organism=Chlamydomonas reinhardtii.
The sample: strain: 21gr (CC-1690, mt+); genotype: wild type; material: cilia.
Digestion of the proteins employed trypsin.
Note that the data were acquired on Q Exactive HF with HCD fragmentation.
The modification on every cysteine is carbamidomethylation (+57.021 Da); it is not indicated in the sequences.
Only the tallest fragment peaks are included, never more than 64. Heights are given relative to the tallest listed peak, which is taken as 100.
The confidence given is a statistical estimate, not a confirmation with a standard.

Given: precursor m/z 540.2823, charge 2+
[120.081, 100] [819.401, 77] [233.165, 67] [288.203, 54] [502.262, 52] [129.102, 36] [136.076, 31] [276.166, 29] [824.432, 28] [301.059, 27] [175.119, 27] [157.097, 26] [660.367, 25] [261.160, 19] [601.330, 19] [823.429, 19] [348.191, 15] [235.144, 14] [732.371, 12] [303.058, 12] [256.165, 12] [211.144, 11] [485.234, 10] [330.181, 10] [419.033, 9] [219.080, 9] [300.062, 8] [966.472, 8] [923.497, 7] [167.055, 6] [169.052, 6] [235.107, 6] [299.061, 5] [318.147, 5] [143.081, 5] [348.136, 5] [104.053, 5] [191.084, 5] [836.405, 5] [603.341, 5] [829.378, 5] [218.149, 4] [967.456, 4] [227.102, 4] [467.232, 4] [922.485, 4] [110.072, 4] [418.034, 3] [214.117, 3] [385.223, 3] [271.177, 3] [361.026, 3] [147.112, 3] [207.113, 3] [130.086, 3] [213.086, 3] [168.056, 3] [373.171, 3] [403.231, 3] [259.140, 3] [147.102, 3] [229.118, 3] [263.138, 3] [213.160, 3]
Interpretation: LFSMVPETR
Probability correct: 0.99
Lower-ranked matches: none close
Elemental formula: C48H78N12O14S | Calculated mass: 1078.5481 Da | Mass error: +1.8 ppm | Share of listed intensity explained: 53% | Bond coverage: 7 of 8 | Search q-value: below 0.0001 | Source protein: Cilia- and flagella-associated protein 69 ARM repeats domain-containing protein (CHLRE_03g168200v5, A0A2K3DWV9) | Residues: 688-696 | Protein's organism: Chlamydomonas reinhardtii | Stretches of unproven order: P6-E7
Annotation: immonium M (104.053), immonium F (120.081), y1 (175.119), SM-CO internal (191.084), FS-CO internal (207.113), SM internal (219.080), PE internal (227.102), a2 (233.165), FS internal (235.107), y2-NH3 (259.140), b2 (261.160), y2 (276.166), SMV internal (318.147), b3-H2O (330.181), b3 (348.191), y4-NH3 (485.234), y4 (502.262), y5 (601.330), y6 (732.371), y7 (819.401), y8 (966.472)
Probable co-eluting peptide: GVVYGSLDIR [z=2] - b2 (157.097), b3 (256.165), y2 (288.203), y3 (403.231), y6 (660.367), y7 (823.429)